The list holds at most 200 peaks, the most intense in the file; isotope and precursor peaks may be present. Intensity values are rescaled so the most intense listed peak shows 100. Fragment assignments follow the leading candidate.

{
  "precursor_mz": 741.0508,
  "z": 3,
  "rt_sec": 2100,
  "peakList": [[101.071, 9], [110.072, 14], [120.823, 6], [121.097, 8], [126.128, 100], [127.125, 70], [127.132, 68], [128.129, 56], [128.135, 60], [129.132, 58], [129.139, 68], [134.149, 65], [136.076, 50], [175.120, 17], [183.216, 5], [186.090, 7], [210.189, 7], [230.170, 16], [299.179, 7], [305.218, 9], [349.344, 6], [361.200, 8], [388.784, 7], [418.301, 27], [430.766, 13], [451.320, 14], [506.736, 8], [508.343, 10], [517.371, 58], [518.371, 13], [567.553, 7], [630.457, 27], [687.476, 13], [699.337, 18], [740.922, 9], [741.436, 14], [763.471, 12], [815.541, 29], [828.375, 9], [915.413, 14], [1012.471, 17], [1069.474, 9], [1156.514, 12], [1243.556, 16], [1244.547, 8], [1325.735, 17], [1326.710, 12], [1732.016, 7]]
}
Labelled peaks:
175.12: y1 +R
361.20: y2 +W
699.34: y5 +SNH
828.38: y6 +E
915.41: y7 +S
1012.47: y8 +P
506.74: y8++
1069.47: y9 +G
1156.51: y10 +S
1243.56: y11 +S
418.30: b1 +(+304.21)-I
517.37: b2 +V
630.46: b3 +I
687.48: b4 +G
815.54: b5 +Q
186.09: internal GQ
101.07: Q immonium
110.07: H immonium
136.08: Y immonium
305.22: cleaved tag
126.13: reporter ion
127.13: reporter ion
127.13: reporter ion
128.13: reporter ion
128.14: reporter ion
129.13: reporter ion
129.14: reporter ion
134.15: reporter ion
518.37: b2 isotope
Candidate: (+304.21)-IVIGQYSSGPSESNHWR
Posterior probability: 0.99
PTMs: a TMTpro tag on the N-terminus | Calculated monoisotopic mass: 2220.1248 Da | Explained intensity: 83% | Cleavages seen: 14 of 16 | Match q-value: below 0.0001 | Source protein: Synaptotagmin-17 (Syt17, Q920M7) | Position in protein: 421-437 | Stretches of unproven order: S13-H15

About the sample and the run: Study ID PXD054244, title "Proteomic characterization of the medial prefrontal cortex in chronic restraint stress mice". The analysed material came from Mus musculus. The sample: material: medial prefrontal cortex. The proteins were cleaved with trypsin. Acquired on Orbitrap Fusion Lumos.